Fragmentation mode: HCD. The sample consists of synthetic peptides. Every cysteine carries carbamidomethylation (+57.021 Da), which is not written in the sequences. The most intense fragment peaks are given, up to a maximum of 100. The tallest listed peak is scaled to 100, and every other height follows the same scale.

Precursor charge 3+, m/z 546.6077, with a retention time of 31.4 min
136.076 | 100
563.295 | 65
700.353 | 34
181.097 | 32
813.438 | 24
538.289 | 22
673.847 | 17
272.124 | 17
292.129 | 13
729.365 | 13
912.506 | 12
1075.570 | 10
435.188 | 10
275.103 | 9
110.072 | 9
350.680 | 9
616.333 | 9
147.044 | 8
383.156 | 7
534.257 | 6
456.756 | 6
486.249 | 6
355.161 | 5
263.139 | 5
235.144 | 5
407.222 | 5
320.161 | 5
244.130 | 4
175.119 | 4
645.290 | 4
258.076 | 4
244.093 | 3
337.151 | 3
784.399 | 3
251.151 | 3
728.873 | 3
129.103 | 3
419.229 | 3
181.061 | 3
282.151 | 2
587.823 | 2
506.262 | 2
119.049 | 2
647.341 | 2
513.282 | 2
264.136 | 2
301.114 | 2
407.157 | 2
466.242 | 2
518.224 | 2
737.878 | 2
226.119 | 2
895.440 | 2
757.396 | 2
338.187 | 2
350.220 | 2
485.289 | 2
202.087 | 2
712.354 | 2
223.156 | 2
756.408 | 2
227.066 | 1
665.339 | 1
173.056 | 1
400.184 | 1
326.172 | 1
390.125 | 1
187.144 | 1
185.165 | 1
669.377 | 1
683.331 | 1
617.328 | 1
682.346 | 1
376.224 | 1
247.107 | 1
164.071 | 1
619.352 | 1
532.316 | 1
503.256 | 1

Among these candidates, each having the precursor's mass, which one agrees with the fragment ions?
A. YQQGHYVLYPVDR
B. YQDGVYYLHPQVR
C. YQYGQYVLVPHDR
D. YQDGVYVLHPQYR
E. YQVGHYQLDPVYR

Candidate D: YQDGVYVLHPQYR. Totals of matched b and y ions: 4 for A, 11 for B, 4 for C, 19 for D and 5 for E.

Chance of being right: 99%
Fragment ions: 110.072 immonium H; 136.076 immonium Y; 173.056 int(DG); 175.119 y1; 223.156 int(LH-CO); 226.119 int(PQ); 235.144 int(VY-CO); 244.093 int(QD); 251.151 int(LH); 263.139 int(VY); 264.136 a2; 272.124 int(DGV); 275.103 b2-NH3; 282.151 y4(2+); 292.129 b2; 301.114 int(QDG); 320.161 int(GVY); 338.187 y2; 350.220 int(VLH); 350.680 y5(2+); 376.224 int(YVL); 400.184 int(QDGV); 407.157 b3; 407.222 y6(2+); 419.229 int(GVYV); 435.188 int(DGVY); 456.756 y7(2+); 466.242 y3; 513.282 int(YVLH); 538.289 y8(2+); 563.295 y4; 587.823 y9(2+); 616.333 y10(2+); 665.339 y11-NH3(2+); 673.847 y11(2+); 683.331 y5-NH3; 700.353 y5; 728.873 y12-H2O(2+); 729.365 y12-NH3(2+); 737.878 y12(2+); 813.438 y6; 912.506 y7; 1075.570 y8